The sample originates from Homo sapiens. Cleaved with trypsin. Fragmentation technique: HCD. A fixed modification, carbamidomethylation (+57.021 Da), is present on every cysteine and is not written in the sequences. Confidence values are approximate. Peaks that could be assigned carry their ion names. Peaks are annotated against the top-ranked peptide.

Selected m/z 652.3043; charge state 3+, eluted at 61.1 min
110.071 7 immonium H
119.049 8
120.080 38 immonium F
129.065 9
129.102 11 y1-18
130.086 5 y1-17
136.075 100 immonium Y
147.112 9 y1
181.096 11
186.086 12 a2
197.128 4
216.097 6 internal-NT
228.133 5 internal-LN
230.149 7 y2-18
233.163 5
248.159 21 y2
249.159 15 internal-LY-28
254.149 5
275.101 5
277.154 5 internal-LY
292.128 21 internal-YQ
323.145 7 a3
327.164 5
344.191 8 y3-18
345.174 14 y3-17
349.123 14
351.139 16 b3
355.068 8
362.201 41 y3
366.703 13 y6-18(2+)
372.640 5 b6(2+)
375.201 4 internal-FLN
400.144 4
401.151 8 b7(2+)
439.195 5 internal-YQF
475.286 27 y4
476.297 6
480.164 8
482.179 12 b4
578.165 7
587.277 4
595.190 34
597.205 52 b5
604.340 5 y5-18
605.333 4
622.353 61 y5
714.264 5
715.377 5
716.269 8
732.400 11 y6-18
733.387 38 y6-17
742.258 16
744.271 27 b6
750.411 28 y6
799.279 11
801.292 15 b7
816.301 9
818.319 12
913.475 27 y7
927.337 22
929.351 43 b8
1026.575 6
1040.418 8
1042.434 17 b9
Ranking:
1. [+42.0106]-GNHMDFGQLYQFLNTK, 99%
Precursor mass error: -6.8 ppm
Cleavages seen: 13 of 15
Protein: RWD domain-containing protein 2B (RWDD2B, P57060)
Residues: 289-304
Observed mass: 1953.891 Da